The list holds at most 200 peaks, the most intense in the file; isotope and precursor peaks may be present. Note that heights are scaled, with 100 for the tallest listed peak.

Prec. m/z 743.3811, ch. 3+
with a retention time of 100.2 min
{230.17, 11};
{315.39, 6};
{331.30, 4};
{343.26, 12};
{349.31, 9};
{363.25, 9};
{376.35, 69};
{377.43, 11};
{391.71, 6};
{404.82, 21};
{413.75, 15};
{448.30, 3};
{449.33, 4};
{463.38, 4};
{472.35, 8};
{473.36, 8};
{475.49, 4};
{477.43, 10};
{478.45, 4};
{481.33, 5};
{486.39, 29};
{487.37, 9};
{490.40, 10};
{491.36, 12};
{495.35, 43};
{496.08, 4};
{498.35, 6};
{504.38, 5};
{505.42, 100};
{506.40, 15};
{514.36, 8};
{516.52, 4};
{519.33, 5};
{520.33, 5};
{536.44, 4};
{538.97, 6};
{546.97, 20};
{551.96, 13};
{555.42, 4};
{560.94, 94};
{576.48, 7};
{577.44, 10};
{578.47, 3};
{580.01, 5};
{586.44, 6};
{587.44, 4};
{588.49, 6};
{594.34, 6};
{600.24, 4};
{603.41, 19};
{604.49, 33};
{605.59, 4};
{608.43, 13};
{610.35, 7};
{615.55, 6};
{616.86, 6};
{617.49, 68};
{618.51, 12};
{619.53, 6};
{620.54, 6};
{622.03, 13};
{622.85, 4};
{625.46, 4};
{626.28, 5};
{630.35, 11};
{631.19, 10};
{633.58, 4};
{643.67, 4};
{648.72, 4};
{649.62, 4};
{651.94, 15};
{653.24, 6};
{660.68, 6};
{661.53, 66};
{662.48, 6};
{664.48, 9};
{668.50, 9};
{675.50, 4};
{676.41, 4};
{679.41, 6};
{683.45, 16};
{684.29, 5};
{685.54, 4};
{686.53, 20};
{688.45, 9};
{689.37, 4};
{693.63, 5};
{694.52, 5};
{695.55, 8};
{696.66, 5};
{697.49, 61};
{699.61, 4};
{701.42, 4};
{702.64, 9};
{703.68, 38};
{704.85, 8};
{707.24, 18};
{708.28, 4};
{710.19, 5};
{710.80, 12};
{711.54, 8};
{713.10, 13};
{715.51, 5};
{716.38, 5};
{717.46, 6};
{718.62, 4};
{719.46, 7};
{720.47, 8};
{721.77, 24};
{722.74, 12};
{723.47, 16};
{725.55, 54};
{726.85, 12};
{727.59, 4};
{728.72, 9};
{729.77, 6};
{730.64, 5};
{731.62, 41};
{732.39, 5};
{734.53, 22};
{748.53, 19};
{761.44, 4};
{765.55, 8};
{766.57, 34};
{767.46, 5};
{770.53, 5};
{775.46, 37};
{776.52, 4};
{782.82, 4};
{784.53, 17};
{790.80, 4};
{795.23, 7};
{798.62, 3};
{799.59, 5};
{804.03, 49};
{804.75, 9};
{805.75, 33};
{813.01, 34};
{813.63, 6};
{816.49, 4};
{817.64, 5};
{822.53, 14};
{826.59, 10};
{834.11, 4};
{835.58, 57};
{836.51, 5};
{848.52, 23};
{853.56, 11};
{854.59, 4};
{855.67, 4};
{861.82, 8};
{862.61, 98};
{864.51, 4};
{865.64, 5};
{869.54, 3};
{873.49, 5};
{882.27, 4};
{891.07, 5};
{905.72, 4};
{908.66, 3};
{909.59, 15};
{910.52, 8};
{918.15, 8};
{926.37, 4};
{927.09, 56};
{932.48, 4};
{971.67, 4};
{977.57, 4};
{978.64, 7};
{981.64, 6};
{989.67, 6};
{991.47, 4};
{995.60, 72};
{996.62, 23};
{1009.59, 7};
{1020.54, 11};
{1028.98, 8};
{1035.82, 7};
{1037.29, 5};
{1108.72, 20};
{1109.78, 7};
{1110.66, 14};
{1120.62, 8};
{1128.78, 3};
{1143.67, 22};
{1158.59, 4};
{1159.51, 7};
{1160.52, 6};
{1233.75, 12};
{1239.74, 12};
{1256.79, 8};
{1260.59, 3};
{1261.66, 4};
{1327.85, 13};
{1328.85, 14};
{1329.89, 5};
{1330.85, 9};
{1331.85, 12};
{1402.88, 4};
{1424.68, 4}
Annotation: 376.35 y1, 505.42 y2, 604.49 y3, 661.53 y4, 748.53 y5, 835.58 y6, 995.60 y7, 498.35 y7^2+, 1108.72 y8, 1239.74 y9, 869.54 y13^2+, 491.36 b2, 588.49 b3, 725.55 b4, 363.25 b4^2+, 826.59 b5, 989.67 b6, 495.35 b6^2+, 1120.62 b7, 560.94 b7^2+, 1233.75 b8, 617.49 b8^2+, 697.49 b9^2+, 784.53 b11^2+, 813.01 b12^2+, 862.61 b13^2+, 586.44 y3-18, 551.96 b7-18^2+, 608.43 b8-18^2+, 688.45 b9-18^2+, 775.46 b11-18^2+, 804.03 b12-18^2+, 853.56 b13-18^2+, 349.31 a1, 463.38 a2, 506.40 y2 isotope, 605.59 y3 isotope, 662.48 y4 isotope, 836.51 y6 isotope, 996.62 y7 isotope, 1109.78 y8 isotope
Proposed peptides:
  [+229.1629]-FNPHTYMIC[+57.0215]SSGVEK[+229.1629], 0.99
Modifications: a TMT 6/10/11-plex tag on the N-terminus, carbamidomethylation on C9 and a TMT 6/10/11-plex tag on K15; Theoretical neutral mass: 2227.1171 Da; Precursor mass error: +1.9 ppm; Explained intensity: 47%; Source protein: DDB1- and CUL4-associated factor 5 (DCAF5, Q96JK2); Residues the ladder does not order: F1-N2

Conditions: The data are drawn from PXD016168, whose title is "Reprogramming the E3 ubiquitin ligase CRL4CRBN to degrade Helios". Organism(s): Homo sapiens. Recorded for this sample: run type: fraction series; strain: Jurkat; material: cells; health: T-cell acute lymphoblastic leukemia cell line; time: 4 hours; tmt channels: vehicle (DMSO) x3, ALV1 1 µM, ALV2 1 µM; fraction: 18. Digestion of the proteins employed trypsin. MS2 spectra: CID, acquired on Orbitrap Fusion Lumos. MS2 resolution: low (0.5 m/z tolerance).